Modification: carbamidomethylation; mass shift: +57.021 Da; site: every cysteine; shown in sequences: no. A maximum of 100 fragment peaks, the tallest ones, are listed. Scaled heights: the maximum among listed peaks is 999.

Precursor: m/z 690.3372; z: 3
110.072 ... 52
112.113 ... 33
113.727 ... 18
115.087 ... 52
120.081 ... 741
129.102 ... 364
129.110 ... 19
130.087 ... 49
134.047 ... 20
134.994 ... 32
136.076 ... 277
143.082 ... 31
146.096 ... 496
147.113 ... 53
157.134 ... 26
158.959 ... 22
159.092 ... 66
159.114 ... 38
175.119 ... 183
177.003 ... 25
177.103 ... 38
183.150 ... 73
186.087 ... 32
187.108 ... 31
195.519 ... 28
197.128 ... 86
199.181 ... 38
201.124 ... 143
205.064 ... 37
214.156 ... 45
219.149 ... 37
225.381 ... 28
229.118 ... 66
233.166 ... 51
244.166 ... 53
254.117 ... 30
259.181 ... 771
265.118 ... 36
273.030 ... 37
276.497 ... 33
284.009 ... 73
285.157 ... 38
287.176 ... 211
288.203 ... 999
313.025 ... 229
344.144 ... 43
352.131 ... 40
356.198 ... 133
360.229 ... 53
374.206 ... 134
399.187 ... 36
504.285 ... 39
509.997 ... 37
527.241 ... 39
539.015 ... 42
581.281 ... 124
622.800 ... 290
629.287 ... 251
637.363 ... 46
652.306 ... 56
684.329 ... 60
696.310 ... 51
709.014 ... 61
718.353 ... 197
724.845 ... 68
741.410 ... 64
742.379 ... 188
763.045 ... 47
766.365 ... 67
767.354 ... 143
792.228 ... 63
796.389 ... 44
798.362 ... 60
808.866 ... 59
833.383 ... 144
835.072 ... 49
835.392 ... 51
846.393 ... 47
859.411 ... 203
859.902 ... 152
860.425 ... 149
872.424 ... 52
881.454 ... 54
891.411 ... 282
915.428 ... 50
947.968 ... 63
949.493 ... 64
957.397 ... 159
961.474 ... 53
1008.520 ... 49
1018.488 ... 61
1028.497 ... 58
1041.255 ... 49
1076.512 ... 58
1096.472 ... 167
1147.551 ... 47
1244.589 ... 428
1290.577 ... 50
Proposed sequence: [+43.0058]-IFSVMGFPADKDWEDIR
P(correct): 90%
Not ruled out: none found
PTMs: carbamylation on the N-terminus; Formula: C94H137N23O28S; Calculated mass: 2067.9724 Da; Precursor mass error: +8.4 ppm; Share of listed intensity explained: 34%; Organism: Homo sapiens; Precursor neutral mass: 2067.990 Da; Order not shown by the fragments: I1-M5, G6-F7, W13-D15
Assignments: 175.119 -> y1; 288.203 -> y2; 718.353 -> y5; 833.383 -> y6; 961.474 -> y7; 1076.512 -> y8; 1147.551 -> y9; 1244.589 -> y10; 622.800 -> y10(2+); 724.845 -> y12(2+); 129.102 -> a1; 684.329 -> parent-H2O(3+); 120.081 -> Imm-F; 159.092 -> Imm-W

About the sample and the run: Source organism: Homo sapiens. Protease for the digest: trypsin. Method used for fragmentation: HCD.